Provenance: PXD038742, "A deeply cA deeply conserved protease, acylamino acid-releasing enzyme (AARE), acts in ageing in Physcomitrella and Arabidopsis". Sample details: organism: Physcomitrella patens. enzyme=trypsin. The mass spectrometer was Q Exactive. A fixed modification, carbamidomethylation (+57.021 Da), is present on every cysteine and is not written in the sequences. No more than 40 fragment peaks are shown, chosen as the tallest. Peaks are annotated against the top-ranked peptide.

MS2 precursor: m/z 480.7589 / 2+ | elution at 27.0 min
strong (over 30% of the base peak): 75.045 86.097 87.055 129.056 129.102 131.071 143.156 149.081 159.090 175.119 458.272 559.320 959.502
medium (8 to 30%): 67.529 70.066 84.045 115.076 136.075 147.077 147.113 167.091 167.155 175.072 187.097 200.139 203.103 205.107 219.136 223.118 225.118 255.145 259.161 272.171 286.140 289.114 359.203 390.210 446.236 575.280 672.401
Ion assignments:
ion	m/z
immonium P	70.066
immonium L/I	86.097
immonium N	87.055
a2	147.077
b2	175.072
y1	175.119
y2-NH3	255.145
y2	272.171
b3	289.114
y3	359.203
y4	458.272
y5	559.320
y6	672.401
Assignment: SSNITVSPR
Reliability: firm
Modifications: none
Calculated mass: 959.5036 Da
Precursor mass error: -0.4 ppm
Backbone bonds with an ion: 7 of 8
Order taken from the database: none